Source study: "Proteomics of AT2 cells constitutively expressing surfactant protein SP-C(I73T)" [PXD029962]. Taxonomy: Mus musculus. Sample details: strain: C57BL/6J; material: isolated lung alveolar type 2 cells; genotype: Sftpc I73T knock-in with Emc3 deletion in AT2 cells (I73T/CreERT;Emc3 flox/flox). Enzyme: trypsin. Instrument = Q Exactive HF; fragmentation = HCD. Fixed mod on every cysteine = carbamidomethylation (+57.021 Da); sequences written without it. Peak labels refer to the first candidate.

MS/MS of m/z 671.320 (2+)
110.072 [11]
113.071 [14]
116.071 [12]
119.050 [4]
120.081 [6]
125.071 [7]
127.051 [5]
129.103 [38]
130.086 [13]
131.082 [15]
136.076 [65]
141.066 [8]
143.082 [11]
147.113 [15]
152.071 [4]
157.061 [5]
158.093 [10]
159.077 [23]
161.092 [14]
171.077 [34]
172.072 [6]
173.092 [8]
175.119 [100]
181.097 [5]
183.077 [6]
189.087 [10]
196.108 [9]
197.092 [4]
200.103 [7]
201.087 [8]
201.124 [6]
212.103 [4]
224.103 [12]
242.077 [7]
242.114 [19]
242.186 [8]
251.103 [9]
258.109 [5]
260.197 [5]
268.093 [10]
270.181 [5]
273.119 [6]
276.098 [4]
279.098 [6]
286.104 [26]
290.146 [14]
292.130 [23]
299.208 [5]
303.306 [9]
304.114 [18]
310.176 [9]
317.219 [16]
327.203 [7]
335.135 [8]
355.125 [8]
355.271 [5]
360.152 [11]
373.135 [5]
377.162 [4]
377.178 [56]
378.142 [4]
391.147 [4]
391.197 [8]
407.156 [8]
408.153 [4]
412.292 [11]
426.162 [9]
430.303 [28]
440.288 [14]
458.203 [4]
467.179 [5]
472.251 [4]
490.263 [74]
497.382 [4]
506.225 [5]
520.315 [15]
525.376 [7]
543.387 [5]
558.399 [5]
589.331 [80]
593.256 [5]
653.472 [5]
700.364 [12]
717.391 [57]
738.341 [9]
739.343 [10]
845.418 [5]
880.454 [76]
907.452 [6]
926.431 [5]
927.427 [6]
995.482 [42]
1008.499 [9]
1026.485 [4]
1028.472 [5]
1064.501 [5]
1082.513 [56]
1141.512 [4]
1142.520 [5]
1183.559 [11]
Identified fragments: 175.119: y(1), 290.146: y(2), 377.178: y(3), 490.263: y(4), 589.331: y(5), 717.391: y(6), 880.454: y(7), 995.482: y(8), 1082.513: y(9), 1183.559: y(10), 159.077: b(2), 158.093: y(1)-NH3, 273.119: y(2)-NH3, 360.152: y(3)-NH3, 472.251: y(4)-H2O, 700.364: y(6)-NH3, 1064.501: y(9)-H2O, 141.066: b(2)-H2O, 242.114: b(3)-H2O, 131.082: a(2), 161.092: int ST-CO, 171.077: int ST-H2O, 189.087: int ST, 201.124: int IS, 251.103: int DY-CO, 279.098: int DY, 286.104: int TSD-H2O, 292.130: int YQ, 304.114: int TSD, 391.147: int STSD, 391.197: int YQV, 407.156: int DYQ, 467.179: int TSDY, 506.225: int DYQV, 136.076: imm(Y)
Call: ASTSDYQVISDR
Match probability: 99%
Could also be: none close
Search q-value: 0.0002
Source protein: Nucleoporin NUP35 (Nup35, Q8R4R6)
Position in protein: 294-305
Neutral mass: 1340.625 Da
Residues whose order the peaks leave open: A1-S2